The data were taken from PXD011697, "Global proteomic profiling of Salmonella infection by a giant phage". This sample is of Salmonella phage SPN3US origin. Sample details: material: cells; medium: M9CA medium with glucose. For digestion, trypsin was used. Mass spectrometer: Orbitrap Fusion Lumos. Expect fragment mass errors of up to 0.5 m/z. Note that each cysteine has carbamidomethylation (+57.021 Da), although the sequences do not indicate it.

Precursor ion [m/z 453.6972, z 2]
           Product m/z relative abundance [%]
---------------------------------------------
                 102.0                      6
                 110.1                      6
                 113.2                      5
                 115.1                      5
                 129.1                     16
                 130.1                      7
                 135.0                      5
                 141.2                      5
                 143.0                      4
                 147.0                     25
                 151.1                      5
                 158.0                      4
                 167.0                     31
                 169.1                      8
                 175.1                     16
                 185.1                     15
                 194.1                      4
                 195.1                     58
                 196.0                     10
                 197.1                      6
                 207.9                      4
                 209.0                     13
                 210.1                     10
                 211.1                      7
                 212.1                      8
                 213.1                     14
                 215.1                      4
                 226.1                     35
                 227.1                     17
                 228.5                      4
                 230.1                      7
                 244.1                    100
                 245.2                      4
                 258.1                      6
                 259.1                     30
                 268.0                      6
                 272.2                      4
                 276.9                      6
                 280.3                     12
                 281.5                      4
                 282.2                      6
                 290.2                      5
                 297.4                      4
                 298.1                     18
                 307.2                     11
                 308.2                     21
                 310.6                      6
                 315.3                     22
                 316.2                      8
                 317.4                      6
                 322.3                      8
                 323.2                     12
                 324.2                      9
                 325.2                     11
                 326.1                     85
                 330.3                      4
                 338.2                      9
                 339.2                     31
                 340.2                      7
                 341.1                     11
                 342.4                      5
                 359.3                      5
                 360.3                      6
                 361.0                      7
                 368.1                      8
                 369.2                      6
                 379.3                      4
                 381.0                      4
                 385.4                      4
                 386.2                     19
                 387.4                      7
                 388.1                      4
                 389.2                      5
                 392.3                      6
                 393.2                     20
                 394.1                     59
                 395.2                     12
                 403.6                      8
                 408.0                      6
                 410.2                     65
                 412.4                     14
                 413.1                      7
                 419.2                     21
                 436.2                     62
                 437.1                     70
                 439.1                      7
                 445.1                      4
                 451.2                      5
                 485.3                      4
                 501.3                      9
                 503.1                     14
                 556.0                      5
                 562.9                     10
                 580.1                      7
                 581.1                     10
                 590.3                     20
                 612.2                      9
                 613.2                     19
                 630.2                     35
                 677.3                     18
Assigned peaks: 147.0 (y1 +K), 244.1 (y2 +P), 315.3 (y3 +A), 386.2 (y4 +A), 501.3 (y5 +D), 630.2 (y6 +E), 226.1 (y2-H2O), 298.1 (y3-NH3), 612.2 (y6-H2O), 613.2 (y6-NH3), 259.1 (b2-H2O), 503.1 (b4-H2O), 102.0 (a1)
Best hit: EM(+15.99)EDAAPK (0.99)
Elemental formula: C36H59N9O16S
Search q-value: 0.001
Protein: Uncharacterized protein (SPN3US_0039, G5DED2)
Species: Salmonella phage
Order not shown by the fragments: E1-M2